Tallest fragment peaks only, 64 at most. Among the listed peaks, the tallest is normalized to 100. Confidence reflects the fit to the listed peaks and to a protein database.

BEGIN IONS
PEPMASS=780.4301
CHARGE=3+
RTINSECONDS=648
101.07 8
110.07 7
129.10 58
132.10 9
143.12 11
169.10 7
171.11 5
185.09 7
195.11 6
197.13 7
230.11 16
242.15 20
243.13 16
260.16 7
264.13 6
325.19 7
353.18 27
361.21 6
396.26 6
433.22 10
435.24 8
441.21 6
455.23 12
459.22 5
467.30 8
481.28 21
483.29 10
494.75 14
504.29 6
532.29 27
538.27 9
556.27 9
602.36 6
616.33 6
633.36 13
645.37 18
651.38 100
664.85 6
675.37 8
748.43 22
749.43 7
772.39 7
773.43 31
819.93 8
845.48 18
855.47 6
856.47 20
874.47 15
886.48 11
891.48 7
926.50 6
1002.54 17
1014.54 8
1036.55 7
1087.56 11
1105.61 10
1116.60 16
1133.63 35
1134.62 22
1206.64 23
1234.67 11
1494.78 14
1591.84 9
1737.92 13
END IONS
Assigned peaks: 132.10 is y1, 260.16 is y2, 361.21 is y3, 602.36 is y5, 1133.63 is y10, 1234.67 is y11, 1494.78 is y13, 1591.84 is y14, 171.11 is b2, 396.26 is b4, 483.29 is b5, 242.15 is b5++, 651.38 is b7, 748.43 is b8, 845.48 is b9, 1105.61 is b11, 1206.64 is b12, 819.93 is b16++, 1737.92 is b17, 243.13 is y2-NH3, 1116.60 is y10-NH3, 633.36 is b7-H2O, 143.12 is a2, 169.10 is int PA, 185.09 is int PS, 195.11 is int PP, 230.11 is int QT, 353.18 is int PSPA, 433.22 is int PPTH, 455.23 is int PPPY, 532.29 is int PPTHV, 556.27 is int PPPYT, 645.37 is int PPTHVL, 101.07 is imm Q, 110.07 is imm H
Peptide: GIKPSPAPPPYTPPTHVLQTQI (confidence 99%)
Molecular formula: C109H171N27O30
Explained intensity: 61%
Observed mass: 2338.268 Da
Order taken from the database: G1-I2, K3-P4, P6-A7, P10-Y11, P13-H16, L18-Q19

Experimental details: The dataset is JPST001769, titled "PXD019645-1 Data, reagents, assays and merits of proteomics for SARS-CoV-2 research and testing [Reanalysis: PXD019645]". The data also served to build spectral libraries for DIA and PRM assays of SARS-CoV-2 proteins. Protease used: trypsin. The experiment used Orbitrap Fusion Lumos as its mass spectrometer.